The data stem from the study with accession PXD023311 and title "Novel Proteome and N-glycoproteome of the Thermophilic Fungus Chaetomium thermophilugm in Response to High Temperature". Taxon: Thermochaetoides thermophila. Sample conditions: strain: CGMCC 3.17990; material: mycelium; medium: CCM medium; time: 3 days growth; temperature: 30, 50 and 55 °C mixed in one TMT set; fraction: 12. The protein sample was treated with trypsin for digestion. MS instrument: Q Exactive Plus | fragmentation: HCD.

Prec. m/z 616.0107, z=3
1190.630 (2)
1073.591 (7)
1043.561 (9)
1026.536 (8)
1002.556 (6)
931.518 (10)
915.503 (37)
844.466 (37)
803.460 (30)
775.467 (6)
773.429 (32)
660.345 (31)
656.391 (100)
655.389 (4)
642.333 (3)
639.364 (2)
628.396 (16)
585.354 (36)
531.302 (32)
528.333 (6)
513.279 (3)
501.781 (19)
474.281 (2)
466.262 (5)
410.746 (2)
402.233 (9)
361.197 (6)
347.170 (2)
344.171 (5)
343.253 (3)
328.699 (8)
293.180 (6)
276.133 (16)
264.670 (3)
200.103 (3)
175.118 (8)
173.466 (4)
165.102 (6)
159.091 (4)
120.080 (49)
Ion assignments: 120.080 imm. F, 159.091 imm. W, 175.118 y1+, 200.103 internal-QA, 276.133 internal-FQ, 343.253 b1+, 344.171 y2-NH3+, 347.170 internal-AFQ, 361.197 y2+, 474.281 y3+, 513.279 y9-H2O++, 528.333 b3+, 531.302 y4+, 585.354 b4+, 628.396 a5+, 639.364 b5-NH3+, 642.333 y5-H2O+, 656.391 b5+, 660.345 y5+, 773.429 y6+, 775.467 a6+, 803.460 b6+, 844.466 y7+, 915.503 y8+, 931.518 b7+, 1002.556 b8+, 1026.536 y9-NH3+, 1043.561 y9+, 1073.591 b9+, 1190.630 y10+
Proposed peptide: (+229.16)-LGQGAFQAALEGLWR
Probability correct: 0.99
Chemical formula: C82[13C]4H133N22[15N]O22; Matched intensity: 89%; Cleavages seen: 13 of 14; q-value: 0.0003; Taxon: Chaetomium thermophilum; Precursor neutral mass: 1845.010 Da